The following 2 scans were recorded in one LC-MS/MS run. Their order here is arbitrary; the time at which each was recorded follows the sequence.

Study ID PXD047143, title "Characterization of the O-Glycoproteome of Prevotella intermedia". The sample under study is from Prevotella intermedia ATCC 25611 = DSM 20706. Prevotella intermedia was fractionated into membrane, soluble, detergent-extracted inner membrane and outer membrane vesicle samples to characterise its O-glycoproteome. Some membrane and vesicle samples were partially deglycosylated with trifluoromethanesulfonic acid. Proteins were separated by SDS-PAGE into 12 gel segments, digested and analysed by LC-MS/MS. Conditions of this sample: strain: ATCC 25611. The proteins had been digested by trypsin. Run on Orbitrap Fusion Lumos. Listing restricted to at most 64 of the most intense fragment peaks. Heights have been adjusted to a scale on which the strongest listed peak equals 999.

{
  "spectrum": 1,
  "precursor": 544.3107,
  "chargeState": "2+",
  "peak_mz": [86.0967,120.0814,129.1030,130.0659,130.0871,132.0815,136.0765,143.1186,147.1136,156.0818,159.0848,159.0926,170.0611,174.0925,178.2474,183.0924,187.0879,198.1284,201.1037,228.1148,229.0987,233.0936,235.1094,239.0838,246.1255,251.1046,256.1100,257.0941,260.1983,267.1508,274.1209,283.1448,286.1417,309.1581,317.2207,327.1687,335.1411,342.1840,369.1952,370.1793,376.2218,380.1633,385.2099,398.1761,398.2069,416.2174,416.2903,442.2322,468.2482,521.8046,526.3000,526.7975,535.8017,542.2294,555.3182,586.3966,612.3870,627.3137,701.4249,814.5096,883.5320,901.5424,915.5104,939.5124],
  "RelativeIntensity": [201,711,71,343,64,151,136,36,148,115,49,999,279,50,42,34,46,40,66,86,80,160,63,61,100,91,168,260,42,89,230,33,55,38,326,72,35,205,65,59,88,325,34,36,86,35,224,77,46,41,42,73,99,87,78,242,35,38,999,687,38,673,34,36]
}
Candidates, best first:
1. WSLN[Deamidated]GIVGIK [99%]
Ion assignments: y1 = 147.11 | y2 = 260.20 | y3 = 317.22 | y4 = 416.29 | y6 = 586.40 | y7 = 701.42 | y8 = 814.51 | y9 = 901.54 | b2 = 274.12 | y1-18 = 129.10 | y1-17 = 130.09 | y9-18 = 883.53 | b2-18 = 256.11 | b3-18 = 369.20 | b5-17 = 542.23 | a2 = 246.13 | prec-17^2+ = 535.80 | internal LN[Deamidated]G = 286.14 | internal N[Deamidated]GIV = 385.21 | imm. L/I = 86.10 | imm. W = 159.09
Elution time: 47.5 minutes

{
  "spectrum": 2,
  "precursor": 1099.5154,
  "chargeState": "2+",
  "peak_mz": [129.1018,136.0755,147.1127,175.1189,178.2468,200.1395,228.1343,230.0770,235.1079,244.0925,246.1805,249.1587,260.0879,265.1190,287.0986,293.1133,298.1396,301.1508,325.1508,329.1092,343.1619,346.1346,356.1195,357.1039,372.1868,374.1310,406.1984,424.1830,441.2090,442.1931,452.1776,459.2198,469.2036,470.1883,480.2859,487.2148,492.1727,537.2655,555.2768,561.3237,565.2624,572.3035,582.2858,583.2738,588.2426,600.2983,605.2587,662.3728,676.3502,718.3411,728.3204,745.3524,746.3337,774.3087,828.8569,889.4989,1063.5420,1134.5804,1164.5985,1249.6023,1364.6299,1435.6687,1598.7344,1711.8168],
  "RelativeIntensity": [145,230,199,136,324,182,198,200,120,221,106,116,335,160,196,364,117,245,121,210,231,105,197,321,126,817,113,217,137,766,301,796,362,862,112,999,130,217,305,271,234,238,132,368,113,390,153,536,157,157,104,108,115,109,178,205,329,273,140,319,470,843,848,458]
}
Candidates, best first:
1. SGDNILYADDAC[Propionamide]NITSEVVK [90%]
Ion assignments: y1 = 147.11 | y2 = 246.18 | y5 = 561.32 | y6 = 662.37 | y8 = 889.50 | y9 = 1063.54 | y10 = 1134.58 | y11 = 1249.60 | y12 = 1364.63 | y13 = 1435.67 | y13^2+ = 718.34 | y14 = 1598.73 | y15 = 1711.82 | b3 = 260.09 | b4 = 374.13 | b5 = 487.21 | b6 = 600.30 | y1-18 = 129.10 | b4-18 = 356.12 | b4-17 = 357.10 | b5-18 = 469.20 | b5-17 = 470.19 | b6-18 = 582.29 | b6-17 = 583.27 | b7-18 = 745.35 | b7-17 = 746.33 | a4 = 346.13 | a5 = 459.22 | a6 = 572.30 | internal NI-28 = 200.14 | internal NI = 228.13 | internal DN = 230.08 | internal YA = 235.11 | internal GDN = 287.10 | internal DNI = 343.16 | imm. Y = 136.08
Elution time: 46.4 minutes